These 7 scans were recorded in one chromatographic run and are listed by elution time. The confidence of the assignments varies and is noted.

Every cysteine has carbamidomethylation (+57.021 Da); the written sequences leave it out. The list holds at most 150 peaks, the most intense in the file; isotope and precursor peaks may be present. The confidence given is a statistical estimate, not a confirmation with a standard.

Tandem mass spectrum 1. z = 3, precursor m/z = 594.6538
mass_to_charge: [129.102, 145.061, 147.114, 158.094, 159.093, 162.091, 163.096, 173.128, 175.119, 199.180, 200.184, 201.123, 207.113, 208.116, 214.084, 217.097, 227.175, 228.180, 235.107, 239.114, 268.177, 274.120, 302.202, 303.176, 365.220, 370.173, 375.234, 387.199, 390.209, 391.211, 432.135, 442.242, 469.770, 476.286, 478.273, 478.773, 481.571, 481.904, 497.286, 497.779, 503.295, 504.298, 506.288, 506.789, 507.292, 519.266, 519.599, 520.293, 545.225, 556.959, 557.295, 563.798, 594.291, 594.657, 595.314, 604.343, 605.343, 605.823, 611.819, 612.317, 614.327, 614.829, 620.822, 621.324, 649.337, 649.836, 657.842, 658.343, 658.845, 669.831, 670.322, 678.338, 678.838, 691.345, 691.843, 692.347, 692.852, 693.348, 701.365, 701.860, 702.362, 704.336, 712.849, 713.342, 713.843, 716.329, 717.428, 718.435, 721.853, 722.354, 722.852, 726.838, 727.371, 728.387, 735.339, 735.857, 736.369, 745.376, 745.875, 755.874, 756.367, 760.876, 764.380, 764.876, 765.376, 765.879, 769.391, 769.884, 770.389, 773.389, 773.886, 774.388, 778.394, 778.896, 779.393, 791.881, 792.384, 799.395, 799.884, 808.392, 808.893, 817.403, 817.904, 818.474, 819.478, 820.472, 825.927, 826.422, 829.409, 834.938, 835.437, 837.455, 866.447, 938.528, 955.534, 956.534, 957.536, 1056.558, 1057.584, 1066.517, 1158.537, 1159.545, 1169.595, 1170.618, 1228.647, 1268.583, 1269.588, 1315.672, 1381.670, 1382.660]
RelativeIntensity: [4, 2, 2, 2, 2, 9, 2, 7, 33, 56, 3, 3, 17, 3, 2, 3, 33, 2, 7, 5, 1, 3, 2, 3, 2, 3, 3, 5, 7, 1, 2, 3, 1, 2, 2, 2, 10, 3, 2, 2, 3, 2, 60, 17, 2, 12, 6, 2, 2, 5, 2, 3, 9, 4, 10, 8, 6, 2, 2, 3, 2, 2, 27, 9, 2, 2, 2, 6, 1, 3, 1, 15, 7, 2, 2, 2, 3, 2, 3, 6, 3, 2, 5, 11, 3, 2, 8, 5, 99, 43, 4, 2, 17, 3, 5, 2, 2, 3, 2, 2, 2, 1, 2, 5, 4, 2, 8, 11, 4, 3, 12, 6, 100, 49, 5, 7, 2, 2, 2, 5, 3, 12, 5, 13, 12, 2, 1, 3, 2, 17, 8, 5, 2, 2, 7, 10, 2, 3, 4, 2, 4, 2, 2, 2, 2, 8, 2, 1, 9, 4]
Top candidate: LLISDNDKRPSGVPDR (75%) or something unlisted (25%)
Fragment annotation:
y14 2+ 778.394
y13 2+ 721.853
y9 2+ 506.288
a2 199.180
y14 2+ isotope 778.896
y13 2+ isotope 722.354
y1 175.119
b2 227.175
y11 2+ 620.822
y9 2+ isotope 506.789
y15 2+ 834.938
y7 727.371
y12 2+ 678.338
y14 3+ 519.266
y14-NH3 2+ 769.884
y13-NH3 2+ 713.342
y13 3+ 481.571
y11 2+ isotope 621.324
y15 2+ isotope 835.437
y14-H2O 2+ 769.391
y12 2+ isotope 678.838
IS-CO internal 173.128
y14 3+ isotope 519.599
y13-H2O 2+ 712.849
y3 387.199
y14 2+ 2nd isotope 779.393
y15 3+ 556.959
y14-NH3 2+ isotope 770.389
precursor 3+ 594.657
y13 2+ 2nd isotope 722.852
y3-NH3 370.173
IS internal 201.123
y13-NH3 2+ isotope 713.843
a2 isotope 200.184
y13 3+ isotope 481.904
y8 2+ 442.242
y15-NH3 2+ 826.422
y10 2+ 563.798
SG internal 145.061
b2 isotope 228.180
y9 2+ 2nd isotope 507.292
y1-NH3 158.094
y15 3+ isotope 557.295
SDND internal 432.135
b11-NH3 2+ 611.819
y9-NH3 2+ 497.779
y9-H2O 2+ 497.286
y8-NH3 866.447
y15-H2O 2+ 825.927

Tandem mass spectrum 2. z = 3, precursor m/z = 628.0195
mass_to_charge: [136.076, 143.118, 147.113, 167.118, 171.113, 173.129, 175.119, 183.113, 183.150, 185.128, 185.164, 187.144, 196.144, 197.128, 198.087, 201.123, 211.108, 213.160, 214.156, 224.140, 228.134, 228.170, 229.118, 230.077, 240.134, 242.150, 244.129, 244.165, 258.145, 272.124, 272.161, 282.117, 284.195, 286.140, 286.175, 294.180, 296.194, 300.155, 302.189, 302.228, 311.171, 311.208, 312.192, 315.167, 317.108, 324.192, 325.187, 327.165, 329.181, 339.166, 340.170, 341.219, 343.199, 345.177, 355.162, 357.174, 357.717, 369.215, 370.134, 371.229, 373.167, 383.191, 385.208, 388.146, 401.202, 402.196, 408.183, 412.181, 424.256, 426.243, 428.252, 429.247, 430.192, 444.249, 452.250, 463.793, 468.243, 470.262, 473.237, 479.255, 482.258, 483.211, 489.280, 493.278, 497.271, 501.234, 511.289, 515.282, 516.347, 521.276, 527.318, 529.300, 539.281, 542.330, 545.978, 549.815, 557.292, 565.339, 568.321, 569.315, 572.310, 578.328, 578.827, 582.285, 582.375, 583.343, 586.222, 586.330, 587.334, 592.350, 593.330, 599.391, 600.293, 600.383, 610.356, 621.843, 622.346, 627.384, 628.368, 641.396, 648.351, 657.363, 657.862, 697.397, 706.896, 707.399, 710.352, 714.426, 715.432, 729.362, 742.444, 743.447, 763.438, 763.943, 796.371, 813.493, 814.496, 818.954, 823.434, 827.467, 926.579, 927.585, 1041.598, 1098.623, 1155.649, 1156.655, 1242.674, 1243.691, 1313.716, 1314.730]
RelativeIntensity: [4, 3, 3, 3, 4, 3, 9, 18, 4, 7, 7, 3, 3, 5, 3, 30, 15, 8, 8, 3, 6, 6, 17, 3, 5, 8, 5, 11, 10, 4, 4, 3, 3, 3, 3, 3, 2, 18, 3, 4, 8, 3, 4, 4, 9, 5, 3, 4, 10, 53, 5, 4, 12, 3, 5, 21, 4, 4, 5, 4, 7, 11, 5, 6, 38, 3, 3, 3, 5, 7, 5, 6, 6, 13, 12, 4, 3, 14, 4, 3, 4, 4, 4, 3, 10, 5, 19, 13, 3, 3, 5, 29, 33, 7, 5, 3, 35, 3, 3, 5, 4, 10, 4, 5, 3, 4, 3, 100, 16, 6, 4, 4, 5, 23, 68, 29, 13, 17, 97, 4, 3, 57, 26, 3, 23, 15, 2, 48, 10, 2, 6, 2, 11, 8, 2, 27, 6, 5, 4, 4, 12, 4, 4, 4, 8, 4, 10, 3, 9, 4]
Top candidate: EVQLVASGGDLVKPGGSLR (75%) or something unlisted (25%)
Fragment annotation:
y6 586.330
y14 2+ 657.363
b3-H2O 339.166
y7 714.426
a2 201.123
y13 2+ 621.843
y8 813.493
y14 2+ isotope 657.862
y15 2+ 706.896
b3 357.174
b2 229.118
y6 isotope 587.334
b2-H2O 211.108
y15 2+ isotope 707.399
b4 470.262
y13 2+ isotope 622.346
y9 926.579
b4-H2O 452.250
y16 2+ 763.438
VAS internal 258.145
y12 2+ 578.328
y7 isotope 715.432
y13 1242.674
a3 329.181
y1 175.119
SGGD internal 317.108
y14 1313.716
y12 1155.649
QL-CO internal 214.156
y16 2+ isotope 763.943
LV internal 213.160
QL internal 242.150
LV-CO internal 185.164
VK internal 228.170
y8 isotope 814.496
VQ internal 228.134
b3-H2O isotope 340.170
VAS-H2O internal 240.134
GDLV internal 385.208
y17-NH3 2+ 818.954
y12 isotope 1156.655
y7 2+ 357.717
y9 2+ 463.793
y11 1098.623
y9 isotope 927.585
y14 isotope 1314.730
VA internal 171.113
VQL internal 341.219
y12 2+ isotope 578.827
b9-H2O 823.434
y17 2+ 827.467
y5 489.280
LVAS internal 371.229
y10 1041.598
VASG internal 315.167
LVA internal 284.195
VA-CO internal 143.118
y14-H2O 2+ 648.351
y6-H2O 568.321
GDL internal 286.140
GGD internal 230.077
y11 2+ 549.815

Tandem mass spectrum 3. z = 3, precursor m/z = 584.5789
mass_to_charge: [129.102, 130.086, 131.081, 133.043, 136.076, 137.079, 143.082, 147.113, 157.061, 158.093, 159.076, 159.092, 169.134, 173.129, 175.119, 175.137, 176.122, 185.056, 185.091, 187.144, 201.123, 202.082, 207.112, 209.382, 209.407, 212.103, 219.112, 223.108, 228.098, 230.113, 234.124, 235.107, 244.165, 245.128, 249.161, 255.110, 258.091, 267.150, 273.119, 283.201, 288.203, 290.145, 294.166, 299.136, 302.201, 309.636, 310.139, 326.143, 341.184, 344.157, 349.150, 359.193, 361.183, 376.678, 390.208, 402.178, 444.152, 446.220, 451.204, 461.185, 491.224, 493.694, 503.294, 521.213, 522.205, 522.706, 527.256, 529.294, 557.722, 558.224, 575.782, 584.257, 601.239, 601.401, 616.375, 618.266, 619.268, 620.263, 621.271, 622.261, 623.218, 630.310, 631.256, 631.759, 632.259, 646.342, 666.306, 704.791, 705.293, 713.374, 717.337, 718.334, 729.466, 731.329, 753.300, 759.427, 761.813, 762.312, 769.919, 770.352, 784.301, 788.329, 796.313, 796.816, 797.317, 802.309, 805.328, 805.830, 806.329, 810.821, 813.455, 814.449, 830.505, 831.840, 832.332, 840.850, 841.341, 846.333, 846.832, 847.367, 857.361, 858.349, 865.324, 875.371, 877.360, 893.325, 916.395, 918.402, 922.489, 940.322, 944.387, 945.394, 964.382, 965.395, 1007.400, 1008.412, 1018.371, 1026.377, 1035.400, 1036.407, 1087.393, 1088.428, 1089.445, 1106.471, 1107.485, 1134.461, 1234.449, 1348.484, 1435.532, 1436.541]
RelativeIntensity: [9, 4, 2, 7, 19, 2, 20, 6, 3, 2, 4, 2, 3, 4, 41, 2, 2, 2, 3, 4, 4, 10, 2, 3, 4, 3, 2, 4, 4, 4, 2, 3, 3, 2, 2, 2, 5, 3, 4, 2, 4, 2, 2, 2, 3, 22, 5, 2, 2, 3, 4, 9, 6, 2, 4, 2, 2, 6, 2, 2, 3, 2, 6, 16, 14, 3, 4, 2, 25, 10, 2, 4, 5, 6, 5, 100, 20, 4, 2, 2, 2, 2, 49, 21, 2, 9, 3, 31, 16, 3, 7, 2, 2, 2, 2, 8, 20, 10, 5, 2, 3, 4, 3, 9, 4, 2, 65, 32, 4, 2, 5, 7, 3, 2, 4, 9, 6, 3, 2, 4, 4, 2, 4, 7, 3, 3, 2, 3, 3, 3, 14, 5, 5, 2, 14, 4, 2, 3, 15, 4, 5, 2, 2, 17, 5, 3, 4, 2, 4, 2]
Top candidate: no reliable match

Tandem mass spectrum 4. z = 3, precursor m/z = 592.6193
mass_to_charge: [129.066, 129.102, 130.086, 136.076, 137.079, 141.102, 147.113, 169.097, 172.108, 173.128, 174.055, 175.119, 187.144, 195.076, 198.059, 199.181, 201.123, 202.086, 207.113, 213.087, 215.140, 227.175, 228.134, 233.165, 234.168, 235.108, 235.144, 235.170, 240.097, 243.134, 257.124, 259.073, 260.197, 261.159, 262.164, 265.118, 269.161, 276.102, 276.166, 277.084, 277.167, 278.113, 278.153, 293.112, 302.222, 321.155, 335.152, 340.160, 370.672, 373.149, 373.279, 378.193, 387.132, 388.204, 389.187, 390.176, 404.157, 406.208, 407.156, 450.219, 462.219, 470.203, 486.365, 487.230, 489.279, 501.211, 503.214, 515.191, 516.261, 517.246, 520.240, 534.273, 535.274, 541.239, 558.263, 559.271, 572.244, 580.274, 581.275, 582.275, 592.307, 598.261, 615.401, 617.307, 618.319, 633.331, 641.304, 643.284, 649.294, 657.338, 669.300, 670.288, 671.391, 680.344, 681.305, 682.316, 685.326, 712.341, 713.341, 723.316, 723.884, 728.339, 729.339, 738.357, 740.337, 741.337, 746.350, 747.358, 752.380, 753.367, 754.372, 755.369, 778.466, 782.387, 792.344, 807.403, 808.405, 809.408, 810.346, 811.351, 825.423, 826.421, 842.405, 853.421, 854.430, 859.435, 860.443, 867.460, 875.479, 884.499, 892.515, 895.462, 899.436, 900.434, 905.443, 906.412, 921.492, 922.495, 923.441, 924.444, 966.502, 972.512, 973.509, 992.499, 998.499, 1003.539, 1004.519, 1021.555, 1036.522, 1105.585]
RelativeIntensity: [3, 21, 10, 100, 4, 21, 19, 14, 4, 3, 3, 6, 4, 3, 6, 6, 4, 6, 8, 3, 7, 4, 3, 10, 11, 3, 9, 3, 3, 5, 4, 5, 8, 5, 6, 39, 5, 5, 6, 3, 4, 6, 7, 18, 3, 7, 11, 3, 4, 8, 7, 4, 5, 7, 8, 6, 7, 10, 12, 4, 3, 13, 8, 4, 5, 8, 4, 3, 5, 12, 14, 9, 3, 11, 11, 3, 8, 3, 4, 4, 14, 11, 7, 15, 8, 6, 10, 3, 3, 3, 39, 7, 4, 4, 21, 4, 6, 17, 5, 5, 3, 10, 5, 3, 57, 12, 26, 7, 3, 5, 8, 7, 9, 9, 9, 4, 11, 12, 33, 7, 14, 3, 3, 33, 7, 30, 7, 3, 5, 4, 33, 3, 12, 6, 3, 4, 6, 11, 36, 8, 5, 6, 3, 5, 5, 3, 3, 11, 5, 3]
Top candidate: APPGW(+31.99)QALLEM(+15.99)QQMK (85%) or something unlisted (15%)
Mass error: -1.2 ppm | Intensity explained: 47% | Order not fixed by the main ion series: A1-P2, P3-W5
Fragment annotation:
b7 740.337
b6 669.300
y7 923.441
b8 853.421
y6 810.346
y7-CH4SO 859.435
y6-CH4SO 746.350
y5 681.305
a2 141.102
y1-H2O 129.102
y1 147.113
a7 712.341
y5-CH4SO 617.307
a8 825.423
b2 169.097
PPGW(+31.99) internal 470.203
b7 isotope 741.337
y4-NH3 517.246
PPGW(+31.99)Q internal 598.261
b5 541.239
a6 641.304
y1-NH3 130.086
y3 406.208
y6-H2O 792.344
y4 534.273
y7 isotope 924.444
y10 2+ 618.319
PGW(+31.99) internal 373.149
PGW(+31.99)Q internal 501.211
y3-NH3 389.187
PGW(+31.99)QA internal 572.244
y2 278.153
y7-CH4SO isotope 860.443
b8 isotope 854.430
GW(+31.99)Q internal 404.157
y6 isotope 811.351
y6-CH4SO isotope 747.358
y3-H2O 388.204
PGW(+31.99)QAL internal 685.326
y4-H2O 516.261
a7 isotope 713.341
y8 1036.522
b9 966.502
b7-NH3 723.316
y7-NH3 906.412
y7 2+ 462.219
a8 isotope 826.421
y4 isotope 535.274

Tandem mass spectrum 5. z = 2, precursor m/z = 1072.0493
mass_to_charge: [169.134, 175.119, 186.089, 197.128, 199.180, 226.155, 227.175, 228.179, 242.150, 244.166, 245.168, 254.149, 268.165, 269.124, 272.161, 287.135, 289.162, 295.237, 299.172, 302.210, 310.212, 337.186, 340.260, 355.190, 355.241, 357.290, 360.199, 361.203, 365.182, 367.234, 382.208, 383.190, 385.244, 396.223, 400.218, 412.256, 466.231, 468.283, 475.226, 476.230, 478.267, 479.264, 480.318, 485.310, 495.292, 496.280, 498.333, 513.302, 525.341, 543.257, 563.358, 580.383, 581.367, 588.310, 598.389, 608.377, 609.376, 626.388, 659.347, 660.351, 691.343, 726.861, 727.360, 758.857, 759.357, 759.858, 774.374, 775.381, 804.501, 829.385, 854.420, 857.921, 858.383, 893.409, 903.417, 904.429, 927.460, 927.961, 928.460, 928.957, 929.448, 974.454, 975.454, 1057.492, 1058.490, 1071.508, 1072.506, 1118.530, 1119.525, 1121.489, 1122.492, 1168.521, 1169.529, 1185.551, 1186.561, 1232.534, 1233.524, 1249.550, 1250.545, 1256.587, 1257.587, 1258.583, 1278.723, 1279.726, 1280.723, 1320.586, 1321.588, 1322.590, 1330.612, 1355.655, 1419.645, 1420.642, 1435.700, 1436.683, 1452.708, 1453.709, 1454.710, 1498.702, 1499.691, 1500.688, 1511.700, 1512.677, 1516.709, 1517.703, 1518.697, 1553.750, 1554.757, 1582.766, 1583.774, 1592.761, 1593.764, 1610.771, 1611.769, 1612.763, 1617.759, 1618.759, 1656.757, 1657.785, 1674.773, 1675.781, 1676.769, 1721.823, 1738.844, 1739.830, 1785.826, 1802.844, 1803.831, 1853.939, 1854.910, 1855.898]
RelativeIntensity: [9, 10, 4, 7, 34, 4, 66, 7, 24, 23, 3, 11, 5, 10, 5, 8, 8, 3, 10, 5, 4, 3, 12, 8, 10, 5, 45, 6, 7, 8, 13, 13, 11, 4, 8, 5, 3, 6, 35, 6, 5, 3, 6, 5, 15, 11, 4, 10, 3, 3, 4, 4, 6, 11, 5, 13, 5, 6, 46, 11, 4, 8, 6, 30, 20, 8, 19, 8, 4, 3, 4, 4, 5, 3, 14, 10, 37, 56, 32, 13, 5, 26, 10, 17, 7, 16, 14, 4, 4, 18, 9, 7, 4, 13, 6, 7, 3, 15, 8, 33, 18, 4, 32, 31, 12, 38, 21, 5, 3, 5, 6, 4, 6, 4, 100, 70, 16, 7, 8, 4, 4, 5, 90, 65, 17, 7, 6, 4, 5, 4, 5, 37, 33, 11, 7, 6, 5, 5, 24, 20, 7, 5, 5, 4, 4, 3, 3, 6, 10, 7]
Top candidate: ILLQGTPVAQM(+15.99)AEDAIDANR at M+1 (99%)
Intensity explained: 70% | Order not fixed by the main ion series: none
Fragment annotation:
y14-CH4SO 1452.708
y14 1516.709
y14-CH4SO isotope 1453.709
b2 227.175
y14 isotope 1517.703
y6 659.347
y3 360.199
y12 1320.586
y16-CH4SO 1610.771
y4 475.226
a2 199.180
y16-CH4SO isotope 1611.769
y12-CH4SO 1256.587
y14 2+ 758.857
y9 974.454
y16 1674.773
LQ internal 242.150
y12 isotope 1321.588
y14 2+ isotope 759.357
y16 isotope 1675.781
y7 774.374
y10 1121.489
y12-CH4SO isotope 1257.587
y14 2nd isotope 1518.697
y10-CH4SO 1057.492
y14-CH4SO 2nd isotope 1454.710
y11 1249.550
y8 903.417
b6-H2O 608.377
y11-CH4SO 1185.551
b3 340.260
y16-CH4SO 2nd isotope 1612.763
y6 isotope 660.351
y5 588.310
y1 175.119
LQG internal 299.172
y9 isotope 975.454
QGT-H2O internal 269.124
y8 isotope 904.429
y10 isotope 1122.492
PV-CO internal 169.134
y14-NH3 1499.691
y11 isotope 1250.545
y7 isotope 775.381
y14 2+ 2nd isotope 759.858
QGT internal 287.135
LQGT internal 400.218
y2 289.162
y14-CH4SO 2+ 726.861
y14-H2O 1498.702
y10-CH4SO isotope 1058.490
PV internal 197.128
y15-CH4SO 1553.750
y15 1617.759
b2 isotope 228.179
b18 1853.939
y14-CH4SO 2+ isotope 727.360
y4 isotope 476.230
y13 1419.645
y3 isotope 361.203
y15 isotope 1618.759
y15-CH4SO isotope 1554.757
y11-CH4SO isotope 1186.561
b6 626.388
b6-H2O isotope 609.376
y12 2nd isotope 1322.590
y13-CH4SO 1355.655
y17-CH4SO 1738.844
y16-H2O 1656.757
a6 598.389
LLQG internal 412.256
PVA internal 268.165
PVAQ internal 396.223
y12-CH4SO 2nd isotope 1258.583
y14-NH3 isotope 1500.688
QG internal 186.089
b8-H2O 804.501
y13 isotope 1420.642
b5 525.341
y16-NH3 2+ 829.385
PVAQM(+15.99) internal 543.257
y17 1802.844

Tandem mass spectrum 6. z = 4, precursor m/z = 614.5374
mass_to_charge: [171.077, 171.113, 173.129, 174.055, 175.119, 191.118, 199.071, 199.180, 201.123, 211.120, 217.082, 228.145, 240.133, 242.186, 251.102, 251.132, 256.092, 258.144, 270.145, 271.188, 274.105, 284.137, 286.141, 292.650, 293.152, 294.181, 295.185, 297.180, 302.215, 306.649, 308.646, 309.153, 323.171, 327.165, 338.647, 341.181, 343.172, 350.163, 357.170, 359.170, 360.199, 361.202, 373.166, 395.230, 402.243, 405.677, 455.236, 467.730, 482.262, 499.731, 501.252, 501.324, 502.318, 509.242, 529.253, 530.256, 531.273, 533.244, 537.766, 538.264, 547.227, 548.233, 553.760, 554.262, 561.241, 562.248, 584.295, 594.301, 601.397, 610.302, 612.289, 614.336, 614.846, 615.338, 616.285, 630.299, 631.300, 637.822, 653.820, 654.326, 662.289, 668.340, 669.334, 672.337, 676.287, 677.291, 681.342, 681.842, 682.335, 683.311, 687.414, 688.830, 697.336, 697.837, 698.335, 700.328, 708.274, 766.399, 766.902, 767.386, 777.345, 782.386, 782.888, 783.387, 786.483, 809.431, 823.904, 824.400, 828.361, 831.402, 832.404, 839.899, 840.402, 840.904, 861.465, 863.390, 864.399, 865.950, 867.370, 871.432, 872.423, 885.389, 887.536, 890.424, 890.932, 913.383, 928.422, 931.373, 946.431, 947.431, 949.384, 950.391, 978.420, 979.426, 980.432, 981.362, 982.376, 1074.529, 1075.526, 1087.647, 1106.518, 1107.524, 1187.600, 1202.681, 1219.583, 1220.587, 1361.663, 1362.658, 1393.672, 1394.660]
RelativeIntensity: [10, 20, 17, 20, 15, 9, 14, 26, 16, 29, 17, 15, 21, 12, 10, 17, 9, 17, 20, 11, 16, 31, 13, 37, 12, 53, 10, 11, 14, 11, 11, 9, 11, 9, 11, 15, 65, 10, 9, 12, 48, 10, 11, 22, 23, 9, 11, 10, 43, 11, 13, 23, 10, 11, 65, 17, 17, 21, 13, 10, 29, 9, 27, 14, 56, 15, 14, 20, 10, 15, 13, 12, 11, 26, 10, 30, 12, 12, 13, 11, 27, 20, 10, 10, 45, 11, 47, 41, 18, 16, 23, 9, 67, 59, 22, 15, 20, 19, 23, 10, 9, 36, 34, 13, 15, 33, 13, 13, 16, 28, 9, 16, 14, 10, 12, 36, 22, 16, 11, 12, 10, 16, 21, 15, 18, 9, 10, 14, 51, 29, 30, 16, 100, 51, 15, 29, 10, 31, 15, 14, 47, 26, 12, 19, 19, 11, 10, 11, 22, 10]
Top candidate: ARDWM(+15.99)TDGISSLKDYW(+31.99)STFK (85%) or something unlisted (15%)
Mass error: +1.8 ppm | Intensity explained: 45% | Order not fixed by the main ion series: A1-R2, F19-K20
Fragment annotation:
y7 978.420
y11 2+ 697.336
b3 343.172
b4 529.253
y11 2+ isotope 697.837
y2 294.181
y7 isotope 979.426
y8 1106.518
b5 676.287
y4 482.262
y6 863.390
y13 2+ 782.386
y13 2+ isotope 782.888
b8 949.384
b2-NH3 211.120
y8 2+ 553.760
y8 isotope 1107.524
y3 395.230
y6 isotope 864.399
y11 2+ 2nd isotope 698.335
y11 1393.672
GIS-H2O internal 240.133
y9 1219.583
y15 2+ isotope 890.932
GIS internal 258.144
b4 isotope 530.256
y14 2+ 839.899
b8 isotope 950.391
y5-NH3 683.311
TDG internal 274.105
b8-CH4SO 885.389
b7-CH4SO 828.361
y9 2+ 610.302
y7 2nd isotope 980.432
y5 700.328
y15 2+ 890.424
b2 228.145
y8 2+ isotope 554.262
b8-H2O 931.373
y14 2+ isotope 840.402
a4 501.252
DGI internal 286.141
b5-CH4SO 612.289
y13 2+ 2nd isotope 783.387
y10 2+ 653.820
b5 2+ 338.647
b5 isotope 677.291
y9 isotope 1220.587
y10 2+ isotope 654.326
y2 isotope 295.185
y14 2+ 2nd isotope 840.904
y11-NH3 2+ 688.830
b6 777.345
TDG-H2O internal 256.092

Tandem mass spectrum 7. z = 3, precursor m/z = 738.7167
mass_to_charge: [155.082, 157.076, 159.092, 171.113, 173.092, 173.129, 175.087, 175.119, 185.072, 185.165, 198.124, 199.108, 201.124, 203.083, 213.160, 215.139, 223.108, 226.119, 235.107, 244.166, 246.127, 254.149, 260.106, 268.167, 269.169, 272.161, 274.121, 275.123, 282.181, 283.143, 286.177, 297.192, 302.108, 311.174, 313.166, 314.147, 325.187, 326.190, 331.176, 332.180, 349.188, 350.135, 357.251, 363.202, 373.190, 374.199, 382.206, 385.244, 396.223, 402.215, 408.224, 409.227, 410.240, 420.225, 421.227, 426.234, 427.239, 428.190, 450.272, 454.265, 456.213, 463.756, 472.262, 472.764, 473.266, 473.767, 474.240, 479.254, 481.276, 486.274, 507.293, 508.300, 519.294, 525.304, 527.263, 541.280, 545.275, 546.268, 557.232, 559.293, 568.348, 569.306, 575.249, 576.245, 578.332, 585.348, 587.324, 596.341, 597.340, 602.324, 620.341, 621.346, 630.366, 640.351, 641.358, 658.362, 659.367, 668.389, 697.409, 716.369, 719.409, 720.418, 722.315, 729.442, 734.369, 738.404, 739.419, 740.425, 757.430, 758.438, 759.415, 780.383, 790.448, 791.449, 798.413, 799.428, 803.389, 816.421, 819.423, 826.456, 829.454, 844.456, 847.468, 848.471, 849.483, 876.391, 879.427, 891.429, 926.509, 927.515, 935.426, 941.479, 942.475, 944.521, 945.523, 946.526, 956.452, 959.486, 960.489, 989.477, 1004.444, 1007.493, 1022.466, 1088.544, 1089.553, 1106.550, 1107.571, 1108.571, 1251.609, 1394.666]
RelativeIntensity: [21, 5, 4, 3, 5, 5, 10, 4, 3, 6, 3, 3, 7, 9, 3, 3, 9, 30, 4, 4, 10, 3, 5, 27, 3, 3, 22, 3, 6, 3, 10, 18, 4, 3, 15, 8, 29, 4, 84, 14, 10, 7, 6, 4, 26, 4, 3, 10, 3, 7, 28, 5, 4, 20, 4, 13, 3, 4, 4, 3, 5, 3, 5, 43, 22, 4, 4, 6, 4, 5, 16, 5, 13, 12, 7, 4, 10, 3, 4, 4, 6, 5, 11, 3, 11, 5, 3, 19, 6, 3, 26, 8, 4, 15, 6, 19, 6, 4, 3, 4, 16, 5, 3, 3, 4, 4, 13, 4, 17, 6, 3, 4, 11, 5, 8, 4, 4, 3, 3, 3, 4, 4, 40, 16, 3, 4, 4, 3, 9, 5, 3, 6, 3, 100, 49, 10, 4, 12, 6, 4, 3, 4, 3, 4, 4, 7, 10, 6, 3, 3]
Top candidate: none found

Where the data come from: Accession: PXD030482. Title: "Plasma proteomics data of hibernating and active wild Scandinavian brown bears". Organism of origin: Ursus arctos arctos. Sample conditions: material: blood plasma (EDTA); extract: 50K MWCO filter permeate. The sample was digested using trypsin. Acquired on Q Exactive HF with HCD.